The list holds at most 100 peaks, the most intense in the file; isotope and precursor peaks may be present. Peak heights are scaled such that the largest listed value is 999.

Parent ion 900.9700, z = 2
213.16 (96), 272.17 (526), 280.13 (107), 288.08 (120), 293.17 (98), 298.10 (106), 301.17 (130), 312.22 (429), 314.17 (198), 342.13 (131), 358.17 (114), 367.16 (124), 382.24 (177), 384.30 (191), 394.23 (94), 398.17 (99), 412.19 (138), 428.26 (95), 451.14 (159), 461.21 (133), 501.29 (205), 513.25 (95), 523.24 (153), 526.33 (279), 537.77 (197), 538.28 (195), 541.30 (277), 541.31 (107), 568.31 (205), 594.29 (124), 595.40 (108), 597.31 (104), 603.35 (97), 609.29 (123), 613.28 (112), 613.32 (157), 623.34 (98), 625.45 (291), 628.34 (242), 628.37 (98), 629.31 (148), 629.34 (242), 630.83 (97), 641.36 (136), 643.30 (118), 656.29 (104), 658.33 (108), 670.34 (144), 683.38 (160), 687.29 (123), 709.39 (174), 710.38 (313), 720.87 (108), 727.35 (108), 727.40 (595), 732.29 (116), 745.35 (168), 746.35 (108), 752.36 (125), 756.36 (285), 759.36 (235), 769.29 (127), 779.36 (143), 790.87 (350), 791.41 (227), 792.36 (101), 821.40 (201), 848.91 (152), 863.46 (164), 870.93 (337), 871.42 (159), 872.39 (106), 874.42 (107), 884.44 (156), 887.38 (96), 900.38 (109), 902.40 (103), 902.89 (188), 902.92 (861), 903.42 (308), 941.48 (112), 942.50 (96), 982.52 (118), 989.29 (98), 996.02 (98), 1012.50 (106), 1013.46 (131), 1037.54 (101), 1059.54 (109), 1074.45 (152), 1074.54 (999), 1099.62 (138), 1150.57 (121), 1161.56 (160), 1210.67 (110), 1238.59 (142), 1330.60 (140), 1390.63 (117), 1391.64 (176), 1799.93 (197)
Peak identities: b2 (213.16), y2 (272.17), b3 (312.22), b5 (526.33), y8++ (537.77), b6-NH3 (623.34), y5 (628.34), y10-H2O++ (629.31), y11-NH3++ (687.29), b7-H2O (709.39), b7-NH3 (710.38), b7 (727.40), y12++ (745.35), y6 (791.41), y8 (1074.54), y9 (1161.56), y11 (1390.63), y11 13C (1391.64)
Ranked matches:
- LVVVDNSPWYQDLPR	near certain
Elemental formula: C83H125N21O24
Calculated monoisotopic mass: 1799.9206 Da
Bond coverage: 9 of 14
Protein: Abhydrolase domain-containing protein C22H12.03 (SPAC22H12.03, O94437)

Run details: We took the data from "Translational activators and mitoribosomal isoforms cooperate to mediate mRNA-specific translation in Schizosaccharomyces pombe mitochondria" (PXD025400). Organism of origin: Schizosaccharomyces pombe 927. Conditions of this sample: material: mitochondria; extract: anti-cMyc immunoprecipitate. The enzyme used for digestion was trypsin. The instrument in this experiment was timsTOF Pro.